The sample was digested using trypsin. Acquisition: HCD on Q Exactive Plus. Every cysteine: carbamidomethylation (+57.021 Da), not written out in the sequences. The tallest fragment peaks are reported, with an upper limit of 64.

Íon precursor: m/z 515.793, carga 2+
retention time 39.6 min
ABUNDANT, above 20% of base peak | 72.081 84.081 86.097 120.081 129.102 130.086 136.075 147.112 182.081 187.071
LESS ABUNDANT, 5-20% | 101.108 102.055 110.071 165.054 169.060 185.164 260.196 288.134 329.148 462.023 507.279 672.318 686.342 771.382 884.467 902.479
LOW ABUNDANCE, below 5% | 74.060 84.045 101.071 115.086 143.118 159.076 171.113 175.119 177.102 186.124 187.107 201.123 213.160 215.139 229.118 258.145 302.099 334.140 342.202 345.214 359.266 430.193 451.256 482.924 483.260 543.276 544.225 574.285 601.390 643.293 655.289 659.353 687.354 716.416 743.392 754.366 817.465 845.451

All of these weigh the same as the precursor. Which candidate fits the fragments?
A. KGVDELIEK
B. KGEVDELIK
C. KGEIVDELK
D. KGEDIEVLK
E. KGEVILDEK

D - KGEDIEVLK.

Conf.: 0.99
Annotation: 147.112 (y1); 260.196 (y2); 359.266 (y3); 601.390 (y5); 716.416 (y6); 845.451 (y7); 902.479 (y8); 186.124 (b2); 430.193 (b4); 543.276 (b5); 672.318 (b6); 771.382 (b7); 884.467 (b8); 129.102 (y1-H2O); 130.086 (y1-NH3); 655.289 (b6-NH3); 754.366 (b7-NH3); 101.108 (a1); 743.392 (a7); 507.279 (p-NH3++); 302.099 (int. GED); 342.202 (int. IEV); 72.081 (imm. V); 84.045 (imm. E-H2O); 84.081 (imm. K-NH3); 86.097 (imm. L/I); 102.055 (imm. E)